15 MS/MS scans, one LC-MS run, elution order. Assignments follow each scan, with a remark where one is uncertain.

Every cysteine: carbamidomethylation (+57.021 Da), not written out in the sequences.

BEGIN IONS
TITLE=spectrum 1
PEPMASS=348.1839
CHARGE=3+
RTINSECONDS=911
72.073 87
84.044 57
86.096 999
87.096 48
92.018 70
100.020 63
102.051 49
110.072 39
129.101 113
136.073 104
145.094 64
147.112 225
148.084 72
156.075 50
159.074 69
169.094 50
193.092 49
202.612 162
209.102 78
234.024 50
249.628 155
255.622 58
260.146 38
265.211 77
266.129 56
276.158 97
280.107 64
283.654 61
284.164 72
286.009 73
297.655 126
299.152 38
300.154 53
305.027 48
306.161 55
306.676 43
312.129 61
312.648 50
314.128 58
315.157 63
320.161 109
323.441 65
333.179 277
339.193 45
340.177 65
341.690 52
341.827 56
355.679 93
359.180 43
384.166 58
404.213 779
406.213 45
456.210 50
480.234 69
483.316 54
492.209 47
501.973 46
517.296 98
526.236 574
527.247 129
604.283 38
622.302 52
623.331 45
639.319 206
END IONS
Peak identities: 147.11 -> y1 +K | 276.16 -> y2 +E | 333.18 -> y3 +G | 404.21 -> y4 +A | 202.61 -> y4²⁺ | 517.30 -> y5 +I | 209.10 -> b2 +AH | 266.13 -> b3 +G | 526.24 -> b5 +PY | 639.32 -> b6 +I | 320.16 -> b6²⁺ | 355.68 -> b7²⁺ +A | 129.10 -> y1-H2O | 84.04 -> imm E-H2O | 86.10 -> imm L/I | 110.07 -> imm H | 136.07 -> imm Y
First choice: AHGPYIAGEK
Posterior probability: 99%
Intensity explained: 59%

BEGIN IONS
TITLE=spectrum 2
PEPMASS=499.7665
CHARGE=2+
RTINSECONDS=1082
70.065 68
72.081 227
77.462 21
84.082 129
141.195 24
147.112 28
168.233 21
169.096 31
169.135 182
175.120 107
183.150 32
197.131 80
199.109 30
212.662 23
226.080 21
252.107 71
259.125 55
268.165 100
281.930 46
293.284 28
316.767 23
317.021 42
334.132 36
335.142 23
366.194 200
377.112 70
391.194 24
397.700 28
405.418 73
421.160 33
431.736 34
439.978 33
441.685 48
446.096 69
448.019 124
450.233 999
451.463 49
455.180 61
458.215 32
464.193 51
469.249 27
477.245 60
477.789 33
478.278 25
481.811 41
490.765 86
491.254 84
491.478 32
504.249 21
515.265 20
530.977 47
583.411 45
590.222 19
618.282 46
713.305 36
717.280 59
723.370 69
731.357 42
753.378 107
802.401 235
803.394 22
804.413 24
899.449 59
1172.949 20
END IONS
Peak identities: 147.11 -> y1 +K | 504.25 -> y4 +NNE | 618.28 -> y5 +N | 731.36 -> y6 +L | 366.19 -> y6²⁺ | 802.40 -> y7 +A | 899.45 -> y8 +P | 450.23 -> y8²⁺ | 197.13 -> b2 +VP | 268.17 -> b3 +A | 723.37 -> b7 | 259.13 -> y2-NH3 | 169.14 -> a2 | 490.77 -> parent-H2O²⁺ | 491.25 -> parent-NH3²⁺ | 169.10 -> int(PA) | 70.07 -> imm P | 72.08 -> imm V
First choice: VPALNNNEK
Posterior probability: 99%
Intensity explained: 56%

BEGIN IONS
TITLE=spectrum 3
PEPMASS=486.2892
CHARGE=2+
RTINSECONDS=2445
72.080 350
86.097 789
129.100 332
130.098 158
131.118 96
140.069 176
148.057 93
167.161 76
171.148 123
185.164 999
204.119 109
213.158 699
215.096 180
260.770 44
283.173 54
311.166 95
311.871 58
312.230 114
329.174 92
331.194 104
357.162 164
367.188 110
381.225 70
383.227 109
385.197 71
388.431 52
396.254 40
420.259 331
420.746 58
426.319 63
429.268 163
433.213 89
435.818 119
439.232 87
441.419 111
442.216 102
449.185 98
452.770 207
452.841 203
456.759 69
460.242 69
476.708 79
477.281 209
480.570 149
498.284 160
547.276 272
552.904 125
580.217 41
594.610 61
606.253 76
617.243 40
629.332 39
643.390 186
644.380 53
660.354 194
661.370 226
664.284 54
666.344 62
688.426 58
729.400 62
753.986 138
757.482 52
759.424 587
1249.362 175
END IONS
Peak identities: 331.19 -> y3 +PSK | 460.24 -> y4 +E | 547.28 -> y5 +S | 660.35 -> y6 +L | 759.42 -> y7 +V | 213.16 -> b2 +LV | 312.23 -> b3 +V | 420.75 -> y8-H2O²⁺ | 185.16 -> a2 | 477.28 -> parent-H2O²⁺ | 72.08 -> imm V | 86.10 -> imm L/I
First choice: LVVLSEPSK
Posterior probability: 90%
Intensity explained: 43%

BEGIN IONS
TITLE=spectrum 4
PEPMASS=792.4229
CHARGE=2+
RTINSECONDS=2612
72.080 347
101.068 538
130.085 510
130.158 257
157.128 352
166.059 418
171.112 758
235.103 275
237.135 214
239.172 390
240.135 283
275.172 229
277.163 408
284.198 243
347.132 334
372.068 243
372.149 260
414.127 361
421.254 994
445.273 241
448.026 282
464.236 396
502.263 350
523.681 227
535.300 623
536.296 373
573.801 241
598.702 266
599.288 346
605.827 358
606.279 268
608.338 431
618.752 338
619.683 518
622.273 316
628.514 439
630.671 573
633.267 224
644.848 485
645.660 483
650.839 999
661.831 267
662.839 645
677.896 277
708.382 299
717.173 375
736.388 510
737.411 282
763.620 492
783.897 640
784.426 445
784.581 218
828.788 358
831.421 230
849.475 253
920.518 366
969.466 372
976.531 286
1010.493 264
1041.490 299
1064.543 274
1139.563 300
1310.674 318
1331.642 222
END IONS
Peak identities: 275.17 -> y2 +QK | 445.27 -> y4 +AV | 608.34 -> y5 +Y | 736.39 -> y7 +GA | 849.48 -> y8 +L | 920.52 -> y9 +A | 650.84 -> y12²⁺ +HNE | 284.20 -> b3 +IAV | 421.25 -> b4 +H | 535.30 -> b5 +N | 976.53 -> b10 | 1139.56 -> b11 +Y | 130.09 -> y1-NH3 | 573.80 -> y11-NH3²⁺ | 831.42 -> b8-NH3 | 72.08 -> imm V
First choice: IAVHNEALGAYAVQK
Posterior probability: 90%
Intensity explained: 28%

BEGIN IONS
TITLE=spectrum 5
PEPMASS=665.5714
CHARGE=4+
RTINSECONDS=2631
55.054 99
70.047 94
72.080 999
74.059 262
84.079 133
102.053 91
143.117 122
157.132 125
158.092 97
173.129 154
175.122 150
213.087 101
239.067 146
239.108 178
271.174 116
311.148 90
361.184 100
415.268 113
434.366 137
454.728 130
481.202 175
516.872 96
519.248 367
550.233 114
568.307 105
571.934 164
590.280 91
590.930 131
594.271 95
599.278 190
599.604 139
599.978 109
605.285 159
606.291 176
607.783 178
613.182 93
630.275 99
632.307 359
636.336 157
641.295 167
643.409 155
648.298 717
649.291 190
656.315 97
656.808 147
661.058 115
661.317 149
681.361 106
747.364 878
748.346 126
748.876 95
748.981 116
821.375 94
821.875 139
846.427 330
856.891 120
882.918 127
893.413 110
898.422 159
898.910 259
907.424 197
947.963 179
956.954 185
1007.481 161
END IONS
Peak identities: 175.12 -> y1 +R | 519.25 -> y4 +NTE | 648.30 -> y5 +E | 747.36 -> y6 +V | 846.43 -> y7 +V | 681.36 -> b6 | 821.38 -> b14²⁺ | 856.89 -> b15²⁺ +A | 907.42 -> b16²⁺ +T | 605.29 -> b16³⁺ | 956.95 -> b17²⁺ +V | 158.09 -> y1-NH3 | 630.28 -> y5-H2O | 898.42 -> b16-H2O²⁺ | 898.91 -> b16-NH3²⁺ | 947.96 -> b17-H2O²⁺ | 661.06 -> parent-H2O⁴⁺ | 661.32 -> parent-NH3⁴⁺ | 72.08 -> imm V | 74.06 -> imm T | 821.88 -> b14²⁺ 13C
First choice: LTHTDIPEEDRYGNATVVENTER
Posterior probability: 90%
Intensity explained: 50%

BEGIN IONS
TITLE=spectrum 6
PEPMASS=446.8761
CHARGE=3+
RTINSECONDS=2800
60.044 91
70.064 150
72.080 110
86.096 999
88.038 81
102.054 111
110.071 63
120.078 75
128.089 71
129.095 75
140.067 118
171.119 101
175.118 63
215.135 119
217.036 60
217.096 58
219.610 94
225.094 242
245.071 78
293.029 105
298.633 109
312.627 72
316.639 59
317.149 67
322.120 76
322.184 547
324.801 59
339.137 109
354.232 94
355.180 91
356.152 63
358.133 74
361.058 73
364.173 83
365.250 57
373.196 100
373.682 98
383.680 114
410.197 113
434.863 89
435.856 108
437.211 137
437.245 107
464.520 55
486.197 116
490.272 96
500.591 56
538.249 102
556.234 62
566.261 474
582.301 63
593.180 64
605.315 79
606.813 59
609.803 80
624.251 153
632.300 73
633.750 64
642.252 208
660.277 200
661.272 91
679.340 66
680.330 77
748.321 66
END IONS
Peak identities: 175.12 -> y1 +R | 322.18 -> y2 +F | 437.21 -> y3 +D | 566.26 -> y4 +E | 679.34 -> y5 +I | 225.09 -> b2 +SH | 339.14 -> b3 +N | 660.28 -> b6 +FSS | 322.12 -> b3-NH3 | 642.25 -> b6-H2O | 60.04 -> a1 | 86.10 -> imm L/I | 88.04 -> imm D | 102.05 -> imm E | 110.07 -> imm H | 120.08 -> imm F
First choice: SHNFSSIEDFR
Posterior probability: 99%
Intensity explained: 46%

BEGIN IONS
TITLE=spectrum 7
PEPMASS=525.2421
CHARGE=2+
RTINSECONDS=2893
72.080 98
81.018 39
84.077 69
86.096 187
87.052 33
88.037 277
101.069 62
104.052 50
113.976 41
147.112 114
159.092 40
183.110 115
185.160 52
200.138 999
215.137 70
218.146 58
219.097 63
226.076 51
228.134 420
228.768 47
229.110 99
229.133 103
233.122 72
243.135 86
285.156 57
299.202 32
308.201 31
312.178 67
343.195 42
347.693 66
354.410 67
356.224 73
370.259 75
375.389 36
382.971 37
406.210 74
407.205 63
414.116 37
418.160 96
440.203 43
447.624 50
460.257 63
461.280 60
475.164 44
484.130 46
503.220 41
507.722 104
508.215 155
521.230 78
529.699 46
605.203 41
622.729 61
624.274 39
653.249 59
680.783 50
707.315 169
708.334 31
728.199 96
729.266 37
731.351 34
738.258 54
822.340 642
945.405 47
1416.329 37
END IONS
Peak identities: 147.11 -> y1 +K | 218.15 -> y2 +A | 406.21 -> y4 +GM | 521.23 -> y5 +D | 707.32 -> y6 +W | 822.34 -> y7 +D | 228.13 -> b2 +NI | 503.22 -> y5-H2O | 200.14 -> a2 | 86.10 -> imm L/I | 104.05 -> imm M | 159.09 -> imm W
First choice: NIDWDGMAK
Posterior probability: 99%
Intensity explained: 46%

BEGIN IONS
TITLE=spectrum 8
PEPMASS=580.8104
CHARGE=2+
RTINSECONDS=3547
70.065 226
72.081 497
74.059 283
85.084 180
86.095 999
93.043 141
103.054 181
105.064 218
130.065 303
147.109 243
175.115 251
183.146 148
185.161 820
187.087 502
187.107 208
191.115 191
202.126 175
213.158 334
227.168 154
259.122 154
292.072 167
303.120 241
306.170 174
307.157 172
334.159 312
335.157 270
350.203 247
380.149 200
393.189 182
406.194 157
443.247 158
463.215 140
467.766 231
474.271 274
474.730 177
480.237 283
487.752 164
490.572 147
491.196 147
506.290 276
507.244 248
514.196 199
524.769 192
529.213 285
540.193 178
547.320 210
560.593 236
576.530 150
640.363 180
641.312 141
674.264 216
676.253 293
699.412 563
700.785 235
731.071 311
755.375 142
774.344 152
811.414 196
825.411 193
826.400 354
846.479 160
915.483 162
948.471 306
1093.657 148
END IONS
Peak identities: 948.47 -> y8 | 213.16 -> b2 +LV | 915.48 -> b8 | 72.08 -> imm V | 86.10 -> imm L/I
First choice: LVSSLFHMAR
Posterior probability: 60%

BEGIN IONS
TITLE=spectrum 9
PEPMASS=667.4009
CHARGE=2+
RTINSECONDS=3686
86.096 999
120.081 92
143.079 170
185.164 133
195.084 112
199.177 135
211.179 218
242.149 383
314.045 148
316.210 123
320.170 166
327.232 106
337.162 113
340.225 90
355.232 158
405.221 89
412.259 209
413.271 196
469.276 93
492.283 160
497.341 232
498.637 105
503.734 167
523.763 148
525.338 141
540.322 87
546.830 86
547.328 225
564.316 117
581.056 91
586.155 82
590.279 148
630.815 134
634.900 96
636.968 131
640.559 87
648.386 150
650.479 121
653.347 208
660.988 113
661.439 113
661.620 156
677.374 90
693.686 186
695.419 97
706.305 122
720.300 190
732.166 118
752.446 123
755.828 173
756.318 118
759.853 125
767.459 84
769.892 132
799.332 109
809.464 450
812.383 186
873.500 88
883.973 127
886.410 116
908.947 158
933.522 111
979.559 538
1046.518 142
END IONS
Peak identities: 695.42 -> y7 | 752.45 -> y8 +G | 809.46 -> y9 +G | 979.56 -> y11 +GL | 546.83 -> y12²⁺ +L | 242.15 -> b3 +GAI | 355.23 -> b4 +L | 412.26 -> b5 +G | 525.34 -> b6 +L | 497.34 -> a6 | 86.10 -> imm L/I
First choice: GAILGLGGVGHVGVK
Posterior probability: 90%
Intensity explained: 33%

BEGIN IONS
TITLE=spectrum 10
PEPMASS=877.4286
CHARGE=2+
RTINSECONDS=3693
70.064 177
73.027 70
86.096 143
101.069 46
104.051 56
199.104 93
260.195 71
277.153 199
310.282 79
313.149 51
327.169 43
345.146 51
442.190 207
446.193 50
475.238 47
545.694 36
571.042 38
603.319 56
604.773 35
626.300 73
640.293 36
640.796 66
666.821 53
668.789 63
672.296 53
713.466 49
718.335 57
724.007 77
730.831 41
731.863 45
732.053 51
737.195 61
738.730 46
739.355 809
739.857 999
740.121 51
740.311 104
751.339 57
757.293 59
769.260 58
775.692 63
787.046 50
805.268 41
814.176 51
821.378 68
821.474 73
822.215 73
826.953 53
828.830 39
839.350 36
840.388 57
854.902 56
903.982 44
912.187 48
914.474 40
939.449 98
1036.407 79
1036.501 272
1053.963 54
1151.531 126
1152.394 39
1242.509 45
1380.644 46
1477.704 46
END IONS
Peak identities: 840.39 -> y7 | 939.45 -> y8 +V | 1036.50 -> y9 +P | 1151.53 -> y10 +D | 640.29 -> y11²⁺ +Q | 1380.64 -> y12 +T | 1477.70 -> y13 +P | 739.36 -> y13²⁺ | 277.15 -> b2 +LY | 603.32 -> b5 +PTQ | 718.34 -> b6 +D | 914.47 -> b8 +PV | 730.83 -> y13-NH3²⁺ | 442.19 -> int(PTQD) | 672.30 -> int(PVMDQT) | 70.06 -> imm P | 86.10 -> imm L/I | 101.07 -> imm Q | 104.05 -> imm M | 739.86 -> y13²⁺ 13C
First choice: LYPTQDPVMDQTFAK
Posterior probability: 99%
Intensity explained: 59%

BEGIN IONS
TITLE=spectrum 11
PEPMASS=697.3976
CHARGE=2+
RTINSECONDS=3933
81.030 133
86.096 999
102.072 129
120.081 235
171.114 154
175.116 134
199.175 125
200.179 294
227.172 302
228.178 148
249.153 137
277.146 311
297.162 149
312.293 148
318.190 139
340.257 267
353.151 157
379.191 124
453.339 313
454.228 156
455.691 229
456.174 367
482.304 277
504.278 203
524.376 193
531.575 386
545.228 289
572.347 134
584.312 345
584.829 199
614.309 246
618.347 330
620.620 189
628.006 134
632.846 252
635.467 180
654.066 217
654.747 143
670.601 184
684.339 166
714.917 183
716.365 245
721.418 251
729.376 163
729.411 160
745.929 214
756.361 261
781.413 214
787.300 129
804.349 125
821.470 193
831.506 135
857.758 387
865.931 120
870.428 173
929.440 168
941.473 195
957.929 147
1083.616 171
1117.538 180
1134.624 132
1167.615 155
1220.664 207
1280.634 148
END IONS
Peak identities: 175.12 -> y1 +R | 482.30 -> y4 +PPL | 756.36 -> y6 +NC | 870.43 -> y7 +N | 941.47 -> y8 +A | 1167.62 -> y10 +II | 584.31 -> y10²⁺ | 227.17 -> b2 +LI | 340.26 -> b3 +I | 453.34 -> b4 +I | 524.38 -> b5 +A | 199.18 -> a2 | 86.10 -> imm L/I
First choice: LIIIANNCPPLR
Posterior probability: 90%
Intensity explained: 27%

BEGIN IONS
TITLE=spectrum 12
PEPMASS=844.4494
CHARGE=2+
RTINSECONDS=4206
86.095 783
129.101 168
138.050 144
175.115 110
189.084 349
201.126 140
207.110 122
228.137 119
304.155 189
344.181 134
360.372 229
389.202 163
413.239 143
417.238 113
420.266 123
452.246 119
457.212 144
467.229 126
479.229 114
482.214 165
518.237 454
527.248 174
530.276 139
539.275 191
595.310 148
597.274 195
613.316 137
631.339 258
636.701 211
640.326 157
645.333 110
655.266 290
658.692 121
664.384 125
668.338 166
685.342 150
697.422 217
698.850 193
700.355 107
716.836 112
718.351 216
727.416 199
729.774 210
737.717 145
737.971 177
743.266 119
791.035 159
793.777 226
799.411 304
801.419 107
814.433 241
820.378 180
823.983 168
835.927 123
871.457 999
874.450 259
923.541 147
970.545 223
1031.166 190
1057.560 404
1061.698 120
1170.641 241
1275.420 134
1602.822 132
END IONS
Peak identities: 175.12 -> y1 +R | 304.16 -> y2 +E | 417.24 -> y3 +L | 727.42 -> y6 +PVN | 814.43 -> y7 +S | 871.46 -> y8 +G | 970.55 -> y9 +V | 1057.56 -> y10 +S | 1170.64 -> y11 +L | 189.08 -> b2 +TS | 389.20 -> b4 +LS | 518.24 -> b5 +E | 631.34 -> b6 +L | 718.35 -> b7 +S | 874.45 -> b9 +VG | 685.34 -> y13-NH3²⁺ | 613.32 -> b6-H2O | 700.36 -> b7-H2O | 799.41 -> b8-H2O | 835.93 -> parent-NH3²⁺ | 86.10 -> imm L/I
First choice: TSLSELSVGSPVNLER
Posterior probability: 99%
Intensity explained: 47%

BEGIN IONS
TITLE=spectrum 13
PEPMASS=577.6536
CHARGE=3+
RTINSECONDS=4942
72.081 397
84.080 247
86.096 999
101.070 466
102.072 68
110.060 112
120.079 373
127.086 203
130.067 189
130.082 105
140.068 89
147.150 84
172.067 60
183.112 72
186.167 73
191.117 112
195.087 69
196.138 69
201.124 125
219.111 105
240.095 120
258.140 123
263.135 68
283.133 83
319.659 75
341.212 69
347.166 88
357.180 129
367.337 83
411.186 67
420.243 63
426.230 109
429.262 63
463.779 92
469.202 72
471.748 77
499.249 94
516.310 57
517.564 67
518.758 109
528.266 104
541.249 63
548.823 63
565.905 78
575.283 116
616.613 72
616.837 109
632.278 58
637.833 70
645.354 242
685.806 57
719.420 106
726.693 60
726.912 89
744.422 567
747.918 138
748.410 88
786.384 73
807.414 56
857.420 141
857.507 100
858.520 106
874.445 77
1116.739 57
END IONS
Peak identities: 744.42 -> y6 | 857.51 -> y7 +L | 429.26 -> y7²⁺ | 357.18 -> b3 +ENI | 874.45 -> b7 | 857.42 -> b7-NH3 | 84.08 -> imm K-NH3 | 86.10 -> imm L/I | 101.07 -> imm Q | 102.07 -> imm Q 13C
First choice: ENIEKLM(+15.99)LQAKELR
Posterior probability: 60%

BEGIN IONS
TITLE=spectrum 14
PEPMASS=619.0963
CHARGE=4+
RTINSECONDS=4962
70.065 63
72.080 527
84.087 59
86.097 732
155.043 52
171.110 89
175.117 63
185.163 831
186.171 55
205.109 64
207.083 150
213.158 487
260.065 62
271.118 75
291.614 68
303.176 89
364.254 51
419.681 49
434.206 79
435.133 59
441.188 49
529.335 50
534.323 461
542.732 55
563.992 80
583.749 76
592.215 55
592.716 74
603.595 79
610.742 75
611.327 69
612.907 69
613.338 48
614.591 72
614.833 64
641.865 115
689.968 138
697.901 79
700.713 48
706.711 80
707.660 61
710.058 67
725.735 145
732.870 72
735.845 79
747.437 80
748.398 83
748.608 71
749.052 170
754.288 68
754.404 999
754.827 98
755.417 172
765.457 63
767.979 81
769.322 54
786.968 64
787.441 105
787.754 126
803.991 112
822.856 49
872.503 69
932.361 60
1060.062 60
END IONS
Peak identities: 175.12 -> y1 +R | 303.18 -> y3 +GA | 534.32 -> y10²⁺ | 697.90 -> y13²⁺ +LVD | 747.44 -> y14²⁺ +V | 803.99 -> y15²⁺ +L | 872.50 -> y16²⁺ +H | 754.40 -> y22³⁺ | 787.44 -> y23³⁺ +V | 213.16 -> b2 +LV | 434.21 -> b9²⁺ | 185.16 -> a2 | 614.59 -> parent-H2O⁴⁺ | 614.83 -> parent-NH3⁴⁺ | 171.11 -> int(LG) | 70.07 -> imm P | 72.08 -> imm V | 86.10 -> imm L/I
First choice: LVSGGSDNHLVLVDLRPLGIDGAR
Posterior probability: 90%
Intensity explained: 58%

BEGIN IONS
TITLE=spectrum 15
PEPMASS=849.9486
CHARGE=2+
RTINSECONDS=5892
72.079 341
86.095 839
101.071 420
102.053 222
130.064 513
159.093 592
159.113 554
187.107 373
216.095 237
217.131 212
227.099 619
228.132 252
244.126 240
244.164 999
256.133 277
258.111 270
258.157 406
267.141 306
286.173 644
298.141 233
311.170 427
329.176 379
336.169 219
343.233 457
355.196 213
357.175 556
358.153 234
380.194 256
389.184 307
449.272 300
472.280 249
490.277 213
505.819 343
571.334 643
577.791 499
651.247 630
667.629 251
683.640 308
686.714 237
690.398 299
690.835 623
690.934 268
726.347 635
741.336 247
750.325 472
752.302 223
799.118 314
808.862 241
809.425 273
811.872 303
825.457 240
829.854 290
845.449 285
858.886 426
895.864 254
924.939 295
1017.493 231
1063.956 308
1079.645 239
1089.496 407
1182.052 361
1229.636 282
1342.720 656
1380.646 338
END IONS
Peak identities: 244.16 -> y2 +PK | 343.23 -> y3 +V | 472.28 -> y4 +E | 571.33 -> y5 +V | 1229.64 -> y10 | 1342.72 -> y11 +I | 258.11 -> b3 +ADA | 357.18 -> b4 +V | 72.08 -> imm V | 86.10 -> imm L/I | 159.09 -> imm W
First choice: ADAVIEITEWVEVPK
Posterior probability: 99%
Intensity explained: 25%

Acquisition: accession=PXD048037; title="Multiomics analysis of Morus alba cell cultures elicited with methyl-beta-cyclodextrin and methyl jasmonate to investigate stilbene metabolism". Taxon: Morus alba. Experimental condition: material: suspension culture cells; extract: total protein, phenol extraction, tryptic digest. Protein digestion was performed with trypsin. The instrument was 6550 iFunnel Q-TOF LC/MS, and the fragmentation method was CID.